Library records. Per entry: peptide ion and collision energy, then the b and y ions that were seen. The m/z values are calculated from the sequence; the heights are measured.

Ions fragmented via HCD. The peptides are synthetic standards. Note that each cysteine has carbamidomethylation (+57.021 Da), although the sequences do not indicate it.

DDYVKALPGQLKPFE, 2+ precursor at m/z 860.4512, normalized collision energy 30
1. 148.060,12.0 y1
2. 231.061,7.0 b2
3. 295.129,24.0 y2
4. 392.182,100.0 y3
5. 394.124,75.0 b3
6. 493.193,32.0 b4
7. 520.277,25.0 y4
8. 614.358,16.0 y11 2+
9. 621.288,7.0 b5
10. 663.893,8.0 y12 2+
11. 692.325,48.0 b6
12. 713.390,6.0 b13 2+
13. 745.424,5.0 y13 2+
14. 786.925,5.0 b14 2+
15. 805.409,51.0 b7
16. 818.441,4.0 y7
17. 915.493,71.0 y8
18. 1028.578,13.0 y9
19. 1087.542,10.0 b10
20. 1099.615,20.0 y10
21. 1200.626,11.0 b11
22. 1227.710,18.0 y11
23. 1328.721,21.0 b12

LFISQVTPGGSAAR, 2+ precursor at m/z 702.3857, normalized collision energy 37
1. 175.119,17.0 y1
2. 261.160,81.0 b2
3. 308.164,7.0 y7 2+
4. 374.244,6.0 b3
5. 461.276,2.0 b4
6. 518.268,8.0 y6
7. 615.321,100.0 y7
8. 716.369,70.0 y8
9. 815.437,61.0 y9
10. 943.496,24.0 y10
11. 1030.528,88.0 y11
12. 1143.612,24.0 y12

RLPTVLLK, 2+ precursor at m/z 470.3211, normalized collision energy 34
1. 147.113,54.0 y1
2. 260.197,33.0 y2
3. 270.192,5.0 b2
4. 340.726,3.0 b6 2+
5. 373.281,7.0 y3
6. 468.293,20.0 b4
7. 567.361,95.0 b5
8. 670.450,3.0 y6
9. 680.445,100.0 b6
10. 793.529,30.0 b7

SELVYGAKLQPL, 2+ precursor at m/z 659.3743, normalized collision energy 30
1. 132.102,2.0 y1
2. 217.082,58.0 b2
3. 229.155,100.0 y2
4. 330.166,84.0 b3
5. 357.213,3.0 y3
6. 429.234,21.0 b4
7. 445.261,1.0 y8 2+
8. 481.271,2.0 b9 2+
9. 592.298,3.0 b5
10. 598.392,5.0 y5
11. 649.319,1.0 b6
12. 669.429,4.0 y6
13. 720.356,4.0 b7
14. 726.451,25.0 y7
15. 848.451,2.0 b8
16. 889.514,48.0 y8
17. 961.535,8.0 b9
18. 988.583,11.0 y9
19. 1089.594,28.0 b10
20. 1101.667,3.0 y10